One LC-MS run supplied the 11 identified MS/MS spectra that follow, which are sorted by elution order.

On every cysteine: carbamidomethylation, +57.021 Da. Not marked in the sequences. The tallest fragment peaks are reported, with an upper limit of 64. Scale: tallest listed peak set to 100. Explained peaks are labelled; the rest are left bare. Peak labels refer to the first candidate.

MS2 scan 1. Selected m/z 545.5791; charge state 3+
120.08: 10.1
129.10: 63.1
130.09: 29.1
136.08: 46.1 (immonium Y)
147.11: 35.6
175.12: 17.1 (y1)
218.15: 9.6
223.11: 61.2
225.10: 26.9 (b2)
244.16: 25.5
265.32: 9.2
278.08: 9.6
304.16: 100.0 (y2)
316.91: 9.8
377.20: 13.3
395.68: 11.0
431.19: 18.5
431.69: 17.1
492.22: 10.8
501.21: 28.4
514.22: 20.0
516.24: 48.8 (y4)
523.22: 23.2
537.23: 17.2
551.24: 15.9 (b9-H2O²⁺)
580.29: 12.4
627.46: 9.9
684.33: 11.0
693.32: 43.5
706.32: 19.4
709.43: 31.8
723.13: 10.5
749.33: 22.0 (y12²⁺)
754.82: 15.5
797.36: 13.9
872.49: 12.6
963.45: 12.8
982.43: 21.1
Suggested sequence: HSTIMDRYDPDER 90%

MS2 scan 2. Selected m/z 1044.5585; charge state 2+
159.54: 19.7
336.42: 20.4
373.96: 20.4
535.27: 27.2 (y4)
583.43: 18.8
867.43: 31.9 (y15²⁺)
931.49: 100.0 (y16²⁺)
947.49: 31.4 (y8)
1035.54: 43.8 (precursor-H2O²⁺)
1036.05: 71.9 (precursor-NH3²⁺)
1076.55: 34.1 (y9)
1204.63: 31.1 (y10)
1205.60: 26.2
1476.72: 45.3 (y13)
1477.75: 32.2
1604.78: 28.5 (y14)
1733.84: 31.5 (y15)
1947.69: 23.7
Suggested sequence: LIKEQGSQKEGLLEMQTR 90%

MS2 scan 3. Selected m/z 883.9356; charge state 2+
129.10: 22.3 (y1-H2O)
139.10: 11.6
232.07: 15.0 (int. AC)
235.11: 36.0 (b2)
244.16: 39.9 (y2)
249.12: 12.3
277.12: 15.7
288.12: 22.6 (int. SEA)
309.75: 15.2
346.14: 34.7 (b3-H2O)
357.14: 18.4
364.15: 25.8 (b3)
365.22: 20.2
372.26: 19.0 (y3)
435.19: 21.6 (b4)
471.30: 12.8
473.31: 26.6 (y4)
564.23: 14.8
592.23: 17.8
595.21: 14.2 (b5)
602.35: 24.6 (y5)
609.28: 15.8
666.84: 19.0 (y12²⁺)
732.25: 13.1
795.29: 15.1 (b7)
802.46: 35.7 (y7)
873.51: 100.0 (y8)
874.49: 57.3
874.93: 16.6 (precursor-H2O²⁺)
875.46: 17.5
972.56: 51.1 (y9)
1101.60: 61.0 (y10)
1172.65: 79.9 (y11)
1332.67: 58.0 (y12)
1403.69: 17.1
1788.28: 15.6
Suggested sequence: FSEACAEVATVETKPK 99%

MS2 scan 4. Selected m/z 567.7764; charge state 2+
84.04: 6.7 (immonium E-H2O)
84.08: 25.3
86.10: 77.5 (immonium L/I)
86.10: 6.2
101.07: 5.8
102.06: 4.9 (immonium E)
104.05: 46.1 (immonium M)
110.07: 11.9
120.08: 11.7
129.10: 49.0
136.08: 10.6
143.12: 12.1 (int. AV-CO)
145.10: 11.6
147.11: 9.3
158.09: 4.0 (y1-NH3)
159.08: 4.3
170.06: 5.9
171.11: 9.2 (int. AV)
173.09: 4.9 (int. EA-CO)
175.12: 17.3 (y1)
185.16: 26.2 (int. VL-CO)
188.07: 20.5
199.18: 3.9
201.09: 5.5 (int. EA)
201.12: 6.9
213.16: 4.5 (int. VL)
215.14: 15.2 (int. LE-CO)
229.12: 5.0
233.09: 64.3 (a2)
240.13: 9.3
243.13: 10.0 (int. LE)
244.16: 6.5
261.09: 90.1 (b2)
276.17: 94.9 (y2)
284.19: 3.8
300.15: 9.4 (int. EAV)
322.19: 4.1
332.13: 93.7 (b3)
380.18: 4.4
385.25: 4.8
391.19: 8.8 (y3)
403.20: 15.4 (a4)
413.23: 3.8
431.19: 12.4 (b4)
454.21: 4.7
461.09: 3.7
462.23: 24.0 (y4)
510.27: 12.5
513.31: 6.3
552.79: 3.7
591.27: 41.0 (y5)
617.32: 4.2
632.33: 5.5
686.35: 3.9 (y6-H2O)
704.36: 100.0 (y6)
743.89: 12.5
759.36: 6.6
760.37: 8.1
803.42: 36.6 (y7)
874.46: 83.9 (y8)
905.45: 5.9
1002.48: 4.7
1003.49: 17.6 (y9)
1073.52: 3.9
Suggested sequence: MEAVLEADTR 99%

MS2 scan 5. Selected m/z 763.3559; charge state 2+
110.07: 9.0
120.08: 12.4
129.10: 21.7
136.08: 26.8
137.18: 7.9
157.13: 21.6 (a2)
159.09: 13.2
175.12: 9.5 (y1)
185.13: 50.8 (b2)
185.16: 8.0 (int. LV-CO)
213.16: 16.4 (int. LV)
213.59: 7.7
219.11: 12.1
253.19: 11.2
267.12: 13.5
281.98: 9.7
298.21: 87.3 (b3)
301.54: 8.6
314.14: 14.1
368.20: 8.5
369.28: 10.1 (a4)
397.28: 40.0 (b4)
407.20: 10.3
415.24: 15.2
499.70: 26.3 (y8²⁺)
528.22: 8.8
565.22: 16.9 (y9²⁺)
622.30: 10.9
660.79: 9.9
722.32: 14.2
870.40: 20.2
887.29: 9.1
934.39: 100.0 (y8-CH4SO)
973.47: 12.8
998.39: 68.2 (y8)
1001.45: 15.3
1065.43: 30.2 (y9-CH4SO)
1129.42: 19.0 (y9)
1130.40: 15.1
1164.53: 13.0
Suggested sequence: AILVMPDTM[Oxidation]SM[Oxidation]ER 90%

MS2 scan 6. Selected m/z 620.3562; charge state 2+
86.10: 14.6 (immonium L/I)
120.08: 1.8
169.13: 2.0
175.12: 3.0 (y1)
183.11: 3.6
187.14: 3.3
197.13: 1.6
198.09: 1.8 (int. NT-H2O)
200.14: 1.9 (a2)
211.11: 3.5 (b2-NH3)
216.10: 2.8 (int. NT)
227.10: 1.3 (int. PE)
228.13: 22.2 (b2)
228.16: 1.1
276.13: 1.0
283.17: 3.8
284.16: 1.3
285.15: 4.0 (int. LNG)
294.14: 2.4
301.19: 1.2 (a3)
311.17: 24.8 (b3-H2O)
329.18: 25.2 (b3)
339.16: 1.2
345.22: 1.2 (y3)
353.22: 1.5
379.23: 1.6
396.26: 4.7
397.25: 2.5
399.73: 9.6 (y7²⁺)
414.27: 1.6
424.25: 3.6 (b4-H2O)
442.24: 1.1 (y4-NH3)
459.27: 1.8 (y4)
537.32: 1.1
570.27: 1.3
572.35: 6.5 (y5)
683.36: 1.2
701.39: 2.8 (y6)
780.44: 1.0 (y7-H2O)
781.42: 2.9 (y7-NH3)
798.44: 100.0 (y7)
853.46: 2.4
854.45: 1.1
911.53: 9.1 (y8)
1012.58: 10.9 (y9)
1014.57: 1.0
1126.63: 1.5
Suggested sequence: LNTLPELNGLR 99%

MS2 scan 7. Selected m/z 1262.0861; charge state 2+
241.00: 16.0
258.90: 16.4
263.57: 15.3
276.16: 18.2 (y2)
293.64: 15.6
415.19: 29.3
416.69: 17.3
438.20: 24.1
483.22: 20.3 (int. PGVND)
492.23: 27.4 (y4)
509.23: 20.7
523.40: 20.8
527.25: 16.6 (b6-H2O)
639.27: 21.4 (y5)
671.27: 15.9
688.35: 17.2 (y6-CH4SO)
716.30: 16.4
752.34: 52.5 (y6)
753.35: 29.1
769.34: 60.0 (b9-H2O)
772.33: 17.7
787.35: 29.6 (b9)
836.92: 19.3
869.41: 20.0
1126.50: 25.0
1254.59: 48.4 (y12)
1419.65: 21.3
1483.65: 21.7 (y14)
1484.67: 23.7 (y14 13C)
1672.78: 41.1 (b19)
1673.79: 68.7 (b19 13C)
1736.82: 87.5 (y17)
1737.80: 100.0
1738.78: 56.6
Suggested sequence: EGSVTAGNAPGVNDGAGAFVLM[Oxidation]SEEK 90%

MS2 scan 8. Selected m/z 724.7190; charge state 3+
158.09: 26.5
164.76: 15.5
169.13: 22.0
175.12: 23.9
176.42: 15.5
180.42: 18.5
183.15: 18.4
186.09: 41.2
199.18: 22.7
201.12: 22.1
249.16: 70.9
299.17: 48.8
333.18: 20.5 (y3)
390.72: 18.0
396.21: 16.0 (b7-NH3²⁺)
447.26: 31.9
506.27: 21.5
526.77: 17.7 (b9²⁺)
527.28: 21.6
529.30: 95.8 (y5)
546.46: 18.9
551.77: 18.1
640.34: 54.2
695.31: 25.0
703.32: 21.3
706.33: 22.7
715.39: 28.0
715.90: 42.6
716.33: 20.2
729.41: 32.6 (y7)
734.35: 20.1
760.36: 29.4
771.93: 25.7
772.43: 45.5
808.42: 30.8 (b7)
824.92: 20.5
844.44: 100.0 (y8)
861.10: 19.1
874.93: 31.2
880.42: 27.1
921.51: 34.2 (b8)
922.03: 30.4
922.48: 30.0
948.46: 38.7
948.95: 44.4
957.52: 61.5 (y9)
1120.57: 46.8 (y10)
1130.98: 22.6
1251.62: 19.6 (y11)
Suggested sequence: ATKHEQILMYIDSLPVGEK 90%

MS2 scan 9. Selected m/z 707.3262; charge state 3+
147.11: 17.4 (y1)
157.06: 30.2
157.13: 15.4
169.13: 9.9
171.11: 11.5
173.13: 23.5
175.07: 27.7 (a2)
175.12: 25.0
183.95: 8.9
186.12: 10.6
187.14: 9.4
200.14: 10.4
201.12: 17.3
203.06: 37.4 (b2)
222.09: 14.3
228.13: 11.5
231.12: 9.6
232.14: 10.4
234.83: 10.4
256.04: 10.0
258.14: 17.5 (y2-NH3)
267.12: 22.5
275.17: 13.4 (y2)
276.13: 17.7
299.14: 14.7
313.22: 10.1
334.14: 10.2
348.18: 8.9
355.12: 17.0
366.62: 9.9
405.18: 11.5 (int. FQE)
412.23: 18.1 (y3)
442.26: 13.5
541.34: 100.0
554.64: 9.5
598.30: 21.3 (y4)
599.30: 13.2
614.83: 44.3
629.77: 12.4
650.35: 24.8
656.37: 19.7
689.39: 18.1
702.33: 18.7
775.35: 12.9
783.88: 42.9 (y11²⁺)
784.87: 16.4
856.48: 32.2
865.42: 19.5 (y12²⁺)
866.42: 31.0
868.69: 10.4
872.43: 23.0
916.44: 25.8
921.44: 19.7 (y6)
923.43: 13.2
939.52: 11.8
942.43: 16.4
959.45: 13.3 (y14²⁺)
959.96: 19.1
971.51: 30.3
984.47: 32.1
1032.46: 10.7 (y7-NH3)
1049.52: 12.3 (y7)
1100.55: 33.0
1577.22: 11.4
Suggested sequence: SDSTYFQEIQHWWHQK 99%

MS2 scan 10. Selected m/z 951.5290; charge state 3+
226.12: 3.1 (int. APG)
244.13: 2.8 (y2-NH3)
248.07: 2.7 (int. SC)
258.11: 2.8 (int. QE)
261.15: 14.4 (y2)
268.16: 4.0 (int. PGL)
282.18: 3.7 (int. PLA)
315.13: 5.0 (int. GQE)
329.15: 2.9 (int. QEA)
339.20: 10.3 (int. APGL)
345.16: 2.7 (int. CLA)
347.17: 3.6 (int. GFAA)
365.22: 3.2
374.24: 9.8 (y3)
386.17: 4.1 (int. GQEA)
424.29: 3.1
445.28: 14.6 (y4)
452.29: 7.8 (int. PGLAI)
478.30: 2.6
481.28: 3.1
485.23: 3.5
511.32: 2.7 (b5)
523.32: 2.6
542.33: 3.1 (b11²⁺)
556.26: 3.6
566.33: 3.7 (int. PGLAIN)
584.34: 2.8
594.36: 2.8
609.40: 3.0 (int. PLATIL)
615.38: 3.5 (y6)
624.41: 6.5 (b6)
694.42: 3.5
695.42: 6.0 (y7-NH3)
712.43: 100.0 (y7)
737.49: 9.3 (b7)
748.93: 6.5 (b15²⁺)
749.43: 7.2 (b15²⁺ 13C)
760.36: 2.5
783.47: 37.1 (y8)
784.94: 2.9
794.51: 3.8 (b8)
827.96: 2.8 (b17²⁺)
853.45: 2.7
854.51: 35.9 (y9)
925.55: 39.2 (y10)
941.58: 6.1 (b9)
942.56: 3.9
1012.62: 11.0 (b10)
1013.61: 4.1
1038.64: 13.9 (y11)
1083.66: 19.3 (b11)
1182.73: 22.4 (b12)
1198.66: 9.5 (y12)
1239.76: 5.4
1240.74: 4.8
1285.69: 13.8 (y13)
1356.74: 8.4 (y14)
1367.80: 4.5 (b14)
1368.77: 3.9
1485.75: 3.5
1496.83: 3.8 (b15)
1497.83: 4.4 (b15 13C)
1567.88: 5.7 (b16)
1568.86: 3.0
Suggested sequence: KPLATILGFAAVGQEASCLAAAPGLAINK 99%

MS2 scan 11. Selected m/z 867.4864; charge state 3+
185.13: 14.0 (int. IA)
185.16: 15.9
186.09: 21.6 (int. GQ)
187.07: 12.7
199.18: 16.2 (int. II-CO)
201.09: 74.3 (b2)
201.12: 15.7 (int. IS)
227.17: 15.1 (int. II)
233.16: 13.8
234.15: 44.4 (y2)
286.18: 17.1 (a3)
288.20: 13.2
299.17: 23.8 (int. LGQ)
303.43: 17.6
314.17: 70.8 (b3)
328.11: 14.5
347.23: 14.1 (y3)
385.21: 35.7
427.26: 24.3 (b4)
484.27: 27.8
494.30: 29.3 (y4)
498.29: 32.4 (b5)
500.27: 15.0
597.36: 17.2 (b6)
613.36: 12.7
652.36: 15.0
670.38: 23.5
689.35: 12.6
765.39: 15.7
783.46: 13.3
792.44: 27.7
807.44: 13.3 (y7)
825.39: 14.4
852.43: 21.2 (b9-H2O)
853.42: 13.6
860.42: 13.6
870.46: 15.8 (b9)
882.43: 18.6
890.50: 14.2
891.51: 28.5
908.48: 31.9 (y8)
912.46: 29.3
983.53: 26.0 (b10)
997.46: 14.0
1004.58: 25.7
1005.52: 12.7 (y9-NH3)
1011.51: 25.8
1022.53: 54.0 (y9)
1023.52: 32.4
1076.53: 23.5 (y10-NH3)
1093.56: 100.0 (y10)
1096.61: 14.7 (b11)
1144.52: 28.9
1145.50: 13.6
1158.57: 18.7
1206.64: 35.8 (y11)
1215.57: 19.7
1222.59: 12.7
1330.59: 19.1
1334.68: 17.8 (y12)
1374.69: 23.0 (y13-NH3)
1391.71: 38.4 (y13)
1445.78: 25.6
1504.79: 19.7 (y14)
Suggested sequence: AEIIAVGSELLLGQIANTNAQFISK 90%
Probably mixed in: VSHLNDVFVFIDAFDYQLSESR (3+, m/z 867.76): b7 765.39, y7 882.43, b8 912.46, y8 997.46, y9 1144.52, y11 1330.59

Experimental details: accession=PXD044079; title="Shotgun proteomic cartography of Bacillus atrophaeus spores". The sample was sourced from Bacillus atrophaeus ATCC 9372. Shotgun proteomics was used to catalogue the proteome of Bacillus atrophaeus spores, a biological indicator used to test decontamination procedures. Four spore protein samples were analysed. The sample: strain: ATCC 9372; material: spores; extract: SDS-PAGE single band, trypsin digest. Proteolysis: trypsin. Tandem mass spectra were obtained on Q Exactive HF.